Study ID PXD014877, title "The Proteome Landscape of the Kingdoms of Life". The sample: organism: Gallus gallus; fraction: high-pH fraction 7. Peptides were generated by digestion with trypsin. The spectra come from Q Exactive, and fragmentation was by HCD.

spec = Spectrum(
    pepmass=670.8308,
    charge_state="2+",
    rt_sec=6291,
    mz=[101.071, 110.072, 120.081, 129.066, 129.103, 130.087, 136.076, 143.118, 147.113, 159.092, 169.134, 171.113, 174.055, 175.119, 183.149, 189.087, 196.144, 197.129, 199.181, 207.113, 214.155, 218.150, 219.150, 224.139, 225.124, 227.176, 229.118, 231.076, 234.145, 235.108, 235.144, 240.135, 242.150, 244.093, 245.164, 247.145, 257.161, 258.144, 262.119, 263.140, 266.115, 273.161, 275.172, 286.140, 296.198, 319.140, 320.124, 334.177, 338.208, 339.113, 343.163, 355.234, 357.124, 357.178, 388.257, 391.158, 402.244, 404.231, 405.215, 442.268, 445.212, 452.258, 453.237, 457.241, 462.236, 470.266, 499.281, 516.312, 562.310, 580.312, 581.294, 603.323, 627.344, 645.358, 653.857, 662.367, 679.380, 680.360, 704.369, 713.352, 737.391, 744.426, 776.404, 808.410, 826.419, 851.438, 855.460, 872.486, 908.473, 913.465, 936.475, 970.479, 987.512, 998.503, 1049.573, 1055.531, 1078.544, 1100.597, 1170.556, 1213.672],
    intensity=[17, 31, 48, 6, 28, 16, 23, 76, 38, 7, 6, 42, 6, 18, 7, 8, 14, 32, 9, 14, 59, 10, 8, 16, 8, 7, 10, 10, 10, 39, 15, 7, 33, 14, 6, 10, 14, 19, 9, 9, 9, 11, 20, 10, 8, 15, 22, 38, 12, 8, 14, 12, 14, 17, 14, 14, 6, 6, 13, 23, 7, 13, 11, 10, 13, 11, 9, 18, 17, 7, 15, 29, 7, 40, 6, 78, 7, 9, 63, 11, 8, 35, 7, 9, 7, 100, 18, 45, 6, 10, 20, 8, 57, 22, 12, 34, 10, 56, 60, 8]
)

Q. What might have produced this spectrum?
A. AVN[+0.9840]GFFTSNGAVR (0.99)

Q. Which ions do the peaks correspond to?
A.
120.081,Imm-F
143.118,a2+
171.113,b2+
175.119,y1+
257.161,y2-NH3+
258.144,a3+
286.140,b3+
320.124,N[+0.9840]GF internal
343.163,b4+
402.244,y4+
603.323,y6+
704.369,y7+
851.438,y8+
998.503,y9+
1055.531,y10+
1170.556,y11+

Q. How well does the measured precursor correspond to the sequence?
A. We calculate m/z 670.8333, so the error is -3.7 ppm.